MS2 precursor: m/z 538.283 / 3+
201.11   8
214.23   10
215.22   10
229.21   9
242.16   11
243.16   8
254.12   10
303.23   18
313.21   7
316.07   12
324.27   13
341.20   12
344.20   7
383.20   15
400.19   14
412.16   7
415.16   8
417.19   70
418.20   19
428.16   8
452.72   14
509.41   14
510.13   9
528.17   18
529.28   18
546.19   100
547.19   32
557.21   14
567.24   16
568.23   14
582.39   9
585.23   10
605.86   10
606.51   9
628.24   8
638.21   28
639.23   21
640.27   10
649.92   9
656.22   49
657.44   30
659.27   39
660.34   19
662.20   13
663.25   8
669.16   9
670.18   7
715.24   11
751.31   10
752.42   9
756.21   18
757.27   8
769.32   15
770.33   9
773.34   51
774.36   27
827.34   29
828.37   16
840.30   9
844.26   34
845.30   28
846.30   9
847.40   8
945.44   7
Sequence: QLVEDAIANLENGAR
Certainty: 99%
Formula: C67H113N21O25
Theoretical neutral mass: 1611.8216 Da
Bond coverage: 10 of 14
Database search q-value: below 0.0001
Precursor neutral mass: 1611.827 Da
Peak labels:
201.11   8 <unknown>
214.23   10 <unknown>
215.22   10 <unknown>
229.21   9 <unknown>
242.16   11 <b2>
243.16   8 <unknown>
254.12   10 <unknown>
303.23   18 <y3>
313.21   7 <a3>
316.07   12 <unknown>
324.27   13 <unknown>
341.20   12 <b3>
344.20   7 <unknown>
383.20   15 <unknown>
400.19   14 <unknown>
412.16   7 <unknown>
415.16   8 <unknown>
417.19   70 <y4>
418.20   19 <y4 M+1>
428.16   8 <unknown>
452.72   14 <unknown>
509.41   14 <unknown>
510.13   9 <unknown>
528.17   18 <y5-H2O>
529.28   18 <unknown>
546.19   100 <y5>
547.19   32 <y5 M+1>
557.21   14 <a5>
567.24   16 <b5-H2O>
568.23   14 <unknown>
582.39   9 <unknown>
585.23   10 <b5>
605.86   10 <unknown>
606.51   9 <unknown>
628.24   8 <unknown>
638.21   28 <b6-H2O>
639.23   21 <unknown>
640.27   10 <unknown>
649.92   9 <unknown>
656.22   49 <b6>
657.44   30 <unknown>
659.27   39 <y6>
660.34   19 <y6 M+1>
662.20   13 <unknown>
663.25   8 <unknown>
669.16   9 <unknown>
670.18   7 <unknown>
715.24   11 <unknown>
751.31   10 <b7-H2O>
752.42   9 <unknown>
756.21   18 <unknown>
757.27   8 <unknown>
769.32   15 <b7>
770.33   9 <b7 M+1>
773.34   51 <y7>
774.36   27 <y7 M+1>
827.34   29 <y8-NH3>
828.37   16 <y8-NH3 M+1>
840.30   9 <b8>
844.26   34 <y8>
845.30   28 <unknown>
846.30   9 <unknown>
847.40   8 <unknown>
945.44   7 <unknown>

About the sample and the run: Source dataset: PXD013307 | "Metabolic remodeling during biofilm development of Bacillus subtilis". Taxon: Bacillus subtilis subsp. subtilis NCIB 3610 = ATCC 6051 = DSM 10. Sample conditions: strain: NCIB 3610; material: pellicle biofilm cells; time: 32 h. Digestion enzyme: trypsin. Fragmentation method: HCD. Fragment masses are of low resolution, good to about 0.5 m/z.